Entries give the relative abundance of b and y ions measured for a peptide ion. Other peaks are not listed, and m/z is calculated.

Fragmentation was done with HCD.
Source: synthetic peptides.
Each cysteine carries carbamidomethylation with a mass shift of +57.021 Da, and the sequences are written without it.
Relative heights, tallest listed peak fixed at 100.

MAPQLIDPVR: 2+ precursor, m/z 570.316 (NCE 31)
1) 175.119, 5 = y1
2) 203.085, 6 = b2
3) 371.240, 51 = y3
4) 420.751, 2 = y7++
5) 428.196, 1 = b4
6) 469.277, 100 = y8++
7) 486.267, 13 = y4
8) 504.795, 3 = y9++
9) 541.280, 2 = b5
10) 599.351, 25 = y5
11) 712.435, 46 = y6
12) 840.494, 13 = y7
13) 937.547, 21 = y8
14) 1008.584, 2 = y9

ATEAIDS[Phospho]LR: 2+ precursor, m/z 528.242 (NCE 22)
1) 173.092, 67 = b2
2) 175.119, 28 = y1
3) 288.203, 17 = y2
4) 302.135, 39 = b3
5) 342.160, 12 = y5++
6) 373.172, 59 = b4
7) 377.678, 2 = y6++
8) 442.200, 32 = y7++
9) 455.201, 20 = y3
10) 486.256, 23 = b5
11) 492.724, 32 = y8++
12) 570.228, 88 = y4
13) 601.283, 3 = b6
14) 683.312, 84 = y5
15) 754.349, 100 = y6
16) 883.392, 69 = y7

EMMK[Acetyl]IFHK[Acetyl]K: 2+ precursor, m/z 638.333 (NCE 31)
1) 147.113, 14 = y1
2) 261.090, 41 = b2
3) 317.218, 69 = y2
4) 392.131, 4 = b3
5) 442.771, 28 = y6++
6) 454.277, 66 = y3
7) 508.292, 64 = y7++
8) 562.236, 12 = b4
9) 573.812, 22 = y8++
10) 601.346, 100 = y4
11) 675.320, 4 = b5
12) 714.430, 94 = y5
13) 822.389, 2 = b6
14) 884.535, 62 = y6
15) 959.448, 4 = b7
16) 1015.576, 54 = y7
17) 1129.553, 4 = b8
18) 1146.616, 2 = y8

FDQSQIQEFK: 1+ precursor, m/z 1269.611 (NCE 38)
1) 147.113, 38 = y1
2) 263.103, 78 = b2
3) 294.181, 74 = y2
4) 391.161, 100 = b3
5) 423.224, 10 = y3
6) 478.193, 52 = b4
7) 551.282, 18 = y4
8) 606.252, 18 = b5
9) 664.366, 12 = y5
10) 719.336, 4 = b6

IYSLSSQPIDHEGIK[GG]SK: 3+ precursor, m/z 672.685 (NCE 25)
1) 234.145, 2 = y2
2) 277.155, 17 = b2
3) 364.187, 7 = b3
4) 476.283, 2 = y3
5) 619.330, 13 = y10++
6) 646.388, 2 = y5
7) 683.360, 2 = y11++
8) 726.876, 13 = y12++
9) 770.392, 34 = y13++
10) 770.886, 19 = b14++
11) 775.431, 1 = y6
12) 826.934, 15 = y14++
13) 870.450, 100 = y15++
14) 912.490, 3 = y7
15) 951.981, 19 = y16++
16) 1027.517, 2 = y8
17) 1237.654, 9 = y10

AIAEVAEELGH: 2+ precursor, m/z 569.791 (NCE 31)
1) 156.077, 22 = y1
2) 185.128, 75 = b2
3) 213.098, 30 = y2
4) 256.166, 33 = b3
5) 326.182, 24 = y3
6) 328.156, 2 = y6++
7) 377.690, 5 = y7++
8) 385.208, 26 = b4
9) 455.225, 16 = y4
10) 484.277, 7 = b5
11) 584.267, 25 = y5
12) 655.305, 83 = y6
13) 754.373, 57 = y7
14) 883.416, 32 = y8
15) 954.453, 100 = y9

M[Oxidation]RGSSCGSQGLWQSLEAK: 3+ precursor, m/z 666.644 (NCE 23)
1) 147.113, 10 = y1
2) 218.150, 12 = y2
3) 347.193, 10 = y3
4) 348.134, 3 = b6++
5) 376.644, 6 = b7++
6) 420.160, 13 = b8++
7) 431.227, 22 = y7++
8) 460.277, 6 = y4
9) 484.190, 14 = b9++
10) 487.769, 9 = y8++
11) 512.700, 59 = b10++
12) 516.280, 4 = y9++
13) 535.229, 6 = b5
14) 547.309, 30 = y5
15) 569.242, 31 = b11++
16) 580.309, 12 = y10++
17) 623.825, 3 = y11++
18) 652.336, 10 = y12++
19) 662.282, 24 = b12++
20) 675.367, 44 = y6
21) 695.260, 11 = b6
22) 726.311, 13 = b13++
23) 752.281, 13 = b7
24) 769.827, 10 = b14++
25) 839.313, 13 = b8
26) 861.446, 100 = y7
27) 890.891, 8 = b16++
28) 967.372, 10 = b9
29) 974.531, 13 = y8
30) 1024.393, 18 = b10
31) 1031.552, 52 = y9
32) 1137.478, 19 = b11
33) 1159.611, 9 = y10

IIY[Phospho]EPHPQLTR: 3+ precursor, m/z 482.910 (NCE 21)
1) 227.175, 9 = b2
2) 307.685, 4 = y5++
3) 417.183, 1 = b6++
4) 424.741, 16 = y7++
5) 470.205, 1 = b3
6) 599.248, 5 = b4
7) 610.777, 100 = y9++
8) 614.362, 6 = y5
9) 667.319, 28 = y10++
10) 833.359, 1 = b6

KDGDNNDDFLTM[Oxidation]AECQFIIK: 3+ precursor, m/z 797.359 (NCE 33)
1) 147.113, 75 = y1
2) 187.144, 4 = y3++
3) 260.197, 66 = y2
4) 373.281, 29 = y3
5) 416.178, 6 = b4
6) 437.662, 7 = b8++
7) 520.349, 20 = y4
8) 578.280, 6 = y9++
9) 618.262, 7 = b11++
10) 644.263, 5 = b6
11) 648.408, 9 = y5
12) 759.290, 19 = b7
13) 808.439, 58 = y6
14) 874.317, 80 = b8
15) 937.481, 62 = y7
16) 1008.518, 77 = y8
17) 1021.386, 100 = b9
18) 1134.470, 39 = b10
19) 1155.554, 25 = y9
20) 1235.517, 7 = b11
21) 1256.601, 22 = y10

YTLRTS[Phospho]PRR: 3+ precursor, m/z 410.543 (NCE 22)
1) 175.119, 5 = y1
2) 214.640, 100 = y3++
3) 265.118, 8 = b2
4) 426.714, 6 = y6++
5) 483.256, 63 = y7++
6) 528.255, 2 = b8++
7) 533.779, 59 = y8++
8) 696.319, 1 = y5
9) 802.349, 7 = b6